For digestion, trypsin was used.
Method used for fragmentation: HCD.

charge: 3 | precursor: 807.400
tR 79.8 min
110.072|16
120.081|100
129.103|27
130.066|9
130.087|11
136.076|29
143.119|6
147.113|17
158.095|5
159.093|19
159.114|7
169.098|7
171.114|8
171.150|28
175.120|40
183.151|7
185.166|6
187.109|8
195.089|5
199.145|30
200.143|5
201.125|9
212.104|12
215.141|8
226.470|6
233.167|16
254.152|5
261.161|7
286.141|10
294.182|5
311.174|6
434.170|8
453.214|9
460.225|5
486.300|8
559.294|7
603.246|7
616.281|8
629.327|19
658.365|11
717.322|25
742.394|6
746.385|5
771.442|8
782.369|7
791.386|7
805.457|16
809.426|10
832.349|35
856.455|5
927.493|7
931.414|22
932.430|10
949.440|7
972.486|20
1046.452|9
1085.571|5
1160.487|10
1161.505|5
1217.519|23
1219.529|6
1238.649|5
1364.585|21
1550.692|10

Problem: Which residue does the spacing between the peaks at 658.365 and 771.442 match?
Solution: Here the gap is 113.077, a match for leucine or isoleucine (L/I) with its residue mass of 113.084.

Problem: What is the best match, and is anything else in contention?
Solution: VVITGMGLVSVFGNDVDTYYDR
Certainty: almost certain, 99%

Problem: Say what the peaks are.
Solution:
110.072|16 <?>
120.081|100 <immonium F>
129.103|27 <?>
130.066|9 <?>
130.087|11 <?>
136.076|29 <immonium Y>
143.119|6 <GL-CO internal>
147.113|17 <?>
158.095|5 <y1-NH3>
159.093|19 <?>
159.114|7 <VS-CO internal>
169.098|7 <VS-H2O internal>
171.114|8 <GL internal>
171.150|28 <a2>
175.120|40 <y1>
183.151|7 <?>
185.166|6 <?>
187.109|8 <VS internal>
195.089|5 <?>
199.145|30 <b2>
200.143|5 <?>
201.125|9 <?>
212.104|12 <?>
215.141|8 <IT internal>
226.470|6 <?>
233.167|16 <?>
254.152|5 <?>
261.161|7 <?>
286.141|10 <?>
294.182|5 <?>
311.174|6 <?>
434.170|8 <FGND internal>
453.214|9 <y3>
460.225|5 <?>
486.300|8 <?>
559.294|7 <?>
603.246|7 <?>
616.281|8 <y4>
629.327|19 <?>
658.365|11 <b7>
717.322|25 <y5>
742.394|6 <?>
746.385|5 <?>
771.442|8 <b8>
782.369|7 <?>
791.386|7 <?>
805.457|16 <?>
809.426|10 <?>
832.349|35 <y6>
856.455|5 <?>
927.493|7 <?>
931.414|22 <y7>
932.430|10 <?>
949.440|7 <?>
972.486|20 <?>
1046.452|9 <y8>
1085.571|5 <?>
1160.487|10 <y9>
1161.505|5 <?>
1217.519|23 <y10>
1219.529|6 <?>
1238.649|5 <?>
1364.585|21 <y11>
1550.692|10 <y13>

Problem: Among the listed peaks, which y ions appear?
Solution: y1, y3, y4, y5, y6, y7, y8, y9, y10, y11 and y13.

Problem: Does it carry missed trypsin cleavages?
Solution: Missed cleavages: none.

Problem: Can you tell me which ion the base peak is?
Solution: Ion: immonium F. m/z: 120.081. Corresponds to the immonium ion of phenylalanine.

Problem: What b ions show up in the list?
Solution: b2, b7 and b8.